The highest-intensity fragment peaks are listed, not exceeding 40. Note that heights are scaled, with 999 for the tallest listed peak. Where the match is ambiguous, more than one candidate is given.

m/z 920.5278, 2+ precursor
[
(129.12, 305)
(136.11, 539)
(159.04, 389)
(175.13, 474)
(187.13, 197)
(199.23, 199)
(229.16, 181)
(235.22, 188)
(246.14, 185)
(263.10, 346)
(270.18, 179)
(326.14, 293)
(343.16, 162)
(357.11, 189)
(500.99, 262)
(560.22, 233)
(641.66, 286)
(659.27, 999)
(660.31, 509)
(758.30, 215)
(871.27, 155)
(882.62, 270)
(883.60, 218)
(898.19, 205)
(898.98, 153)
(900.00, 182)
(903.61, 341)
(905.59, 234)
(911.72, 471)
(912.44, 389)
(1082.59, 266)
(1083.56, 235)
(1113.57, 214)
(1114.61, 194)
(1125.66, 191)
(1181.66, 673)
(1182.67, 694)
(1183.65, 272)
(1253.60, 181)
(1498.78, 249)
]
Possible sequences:
#1 WRSNDVSLPILVLTAR (prob. 90%)
Molecular formula: C83H138N24O23 | Share of listed intensity explained: 43% | Backbone bonds with an ion: 6 of 15 | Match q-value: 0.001 | Order not shown by the fragments: W1-R2, S3-D5, S7-L8, P9-T14
Ion assignments:
- 175.13: y1 +R
- 246.14: y2 +A
- 882.62: y8
- 1082.59: y10 +SL
- 1181.66: y11 +V
- 343.16: b2 +WR
- 659.27: b5 +SND
- 758.30: b6 +V
- 229.16: y2-NH3
- 326.14: b2-NH3
- 1253.60: a11
- 911.72: prec-H2O^2+
- 912.44: prec-NH3^2+
- 660.31: b5 isotope

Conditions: Peptides were generated by digestion with trypsin. Instrument used: Orbitrap Fusion. Fragmentation used: HCD. MS2 resolution: low (0.5 m/z tolerance).